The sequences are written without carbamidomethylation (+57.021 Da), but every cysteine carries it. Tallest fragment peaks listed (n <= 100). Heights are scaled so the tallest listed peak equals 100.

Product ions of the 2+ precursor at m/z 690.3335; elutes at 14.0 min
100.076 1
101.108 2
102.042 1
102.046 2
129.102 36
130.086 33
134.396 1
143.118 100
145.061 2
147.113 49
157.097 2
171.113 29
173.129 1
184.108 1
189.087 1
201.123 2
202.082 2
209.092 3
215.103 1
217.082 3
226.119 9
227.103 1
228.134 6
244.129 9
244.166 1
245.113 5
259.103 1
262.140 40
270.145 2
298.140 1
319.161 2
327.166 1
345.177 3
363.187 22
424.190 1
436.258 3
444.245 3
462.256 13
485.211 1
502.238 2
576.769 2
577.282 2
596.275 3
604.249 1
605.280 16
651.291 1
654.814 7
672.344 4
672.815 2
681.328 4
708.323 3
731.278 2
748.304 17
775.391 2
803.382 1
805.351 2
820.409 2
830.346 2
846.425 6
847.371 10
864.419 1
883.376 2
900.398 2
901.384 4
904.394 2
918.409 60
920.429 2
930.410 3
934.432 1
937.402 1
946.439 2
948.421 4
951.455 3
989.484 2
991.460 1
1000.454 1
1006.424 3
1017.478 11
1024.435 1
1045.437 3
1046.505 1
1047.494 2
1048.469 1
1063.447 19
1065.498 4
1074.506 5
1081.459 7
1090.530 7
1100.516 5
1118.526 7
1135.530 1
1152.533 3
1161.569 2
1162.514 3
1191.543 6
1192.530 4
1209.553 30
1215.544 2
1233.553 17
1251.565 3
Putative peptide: AVGSNSRMDVTDK, very high
Mods: none
Precursor error: +1.0 ppm
Matched intensity: 80%
Bonds covered: 12 of 12
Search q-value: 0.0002
Protein match: Protein-glutamine gamma-glutamyltransferase E (Tgm3, Q08189)
Annotation: 147.113 -> y1 | 262.140 -> y2 | 363.187 -> y3 | 462.256 -> y4 | 577.282 -> y5 | 708.323 -> y6 | 864.419 -> y7 | 951.455 -> y8 | 1065.498 -> y9 | 1152.533 -> y10 | 576.769 -> y10++ | 1209.553 -> y11 | 605.280 -> y11++ | 654.814 -> y12++ | 171.113 -> b2 | 228.134 -> b3 | 672.344 -> b7 | 803.382 -> b8 | 918.409 -> b9 | 1017.478 -> b10 | 1118.526 -> b11 | 1233.553 -> b12 | 129.102 -> y1-H2O | 130.086 -> y1-NH3 | 244.129 -> y2-H2O | 245.113 -> y2-NH3 | 345.177 -> y3-H2O | 444.245 -> y4-H2O | 934.432 -> y8-NH3 | 1047.494 -> y9-H2O | 1048.469 -> y9-NH3 | 1191.543 -> y11-H2O | 1192.530 -> y11-NH3 | 596.275 -> y11-H2O++ | 900.398 -> b9-H2O | 901.384 -> b9-NH3 | 1000.454 -> b10-NH3 | 1100.516 -> b11-H2O | 1215.544 -> b12-H2O | 143.118 -> a2 | 775.391 -> a8 | 989.484 -> a10 | 1090.530 -> a11 | 681.328 -> prec-H2O++ | 145.061 -> GS internal | 157.097 -> VG internal | 173.129 -> VT-CO internal | 189.087 -> TD-CO internal | 201.123 -> VT internal | 202.082 -> SN internal | 215.103 -> DV internal | 217.082 -> TD internal | 259.103 -> GSN internal | 101.108 -> Imm-K

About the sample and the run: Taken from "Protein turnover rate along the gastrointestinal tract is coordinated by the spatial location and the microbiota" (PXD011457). organism=Mus musculus. Epithelial cells were lysed in boiling SDS buffer, digested with LysC by FASP and fractionated by SAX into pH fractions. Mucus samples were prepared by FASP with guanidinium chloride. Analysis was by nanoLC-MS/MS on a Q Exactive. Sample details: treatment: germ-free. Fragmentation mode: HCD.